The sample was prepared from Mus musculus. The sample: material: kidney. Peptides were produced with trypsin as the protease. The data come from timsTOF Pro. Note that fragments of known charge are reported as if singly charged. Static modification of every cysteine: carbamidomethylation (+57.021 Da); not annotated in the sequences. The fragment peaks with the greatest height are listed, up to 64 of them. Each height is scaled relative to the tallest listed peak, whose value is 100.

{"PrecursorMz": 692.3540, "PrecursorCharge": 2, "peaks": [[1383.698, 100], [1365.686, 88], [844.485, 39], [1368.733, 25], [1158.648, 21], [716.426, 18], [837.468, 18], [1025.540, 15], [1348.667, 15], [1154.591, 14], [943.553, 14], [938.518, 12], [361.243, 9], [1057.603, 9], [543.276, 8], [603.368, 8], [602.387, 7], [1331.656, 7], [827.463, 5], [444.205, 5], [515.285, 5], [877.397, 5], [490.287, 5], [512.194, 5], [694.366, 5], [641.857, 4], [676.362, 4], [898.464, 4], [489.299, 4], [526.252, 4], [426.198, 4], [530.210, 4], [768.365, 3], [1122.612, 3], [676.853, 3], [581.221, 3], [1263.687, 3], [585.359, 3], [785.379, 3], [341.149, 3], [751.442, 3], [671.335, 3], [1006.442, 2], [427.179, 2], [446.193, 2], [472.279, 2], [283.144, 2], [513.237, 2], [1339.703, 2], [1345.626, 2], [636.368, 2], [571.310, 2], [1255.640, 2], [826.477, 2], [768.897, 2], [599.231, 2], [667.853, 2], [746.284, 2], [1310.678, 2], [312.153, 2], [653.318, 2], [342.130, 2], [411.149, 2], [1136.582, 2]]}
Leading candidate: QTESTSFLEK[hydroxyisobutyryl]K (prob. 0.85)
Mods: hydroxyisobutyrylation on K10 | Calculated mass: 1382.6929 Da | Intensity explained: 37% | Bond coverage: 8 of 10 | Precursor neutral mass: 1382.693 Da | Order taken from the database: S6-F7, K10-K11
Peak annotations: p at 1383.698; y6 at 837.468; y8 at 1025.540; y9 at 1154.591; y7 at 938.518; y2 at 361.243; y4 at 603.368; b8-NH3 at 877.397; y3 at 490.287; b5-NH3 at 530.210; y4-H2O at 585.359; b3-H2O at 341.149; b9-NH3 at 1006.442; b4 at 446.193; y3-H2O at 472.279; y10 at 1255.640; b3-NH3 at 342.130; y9-H2O at 1136.582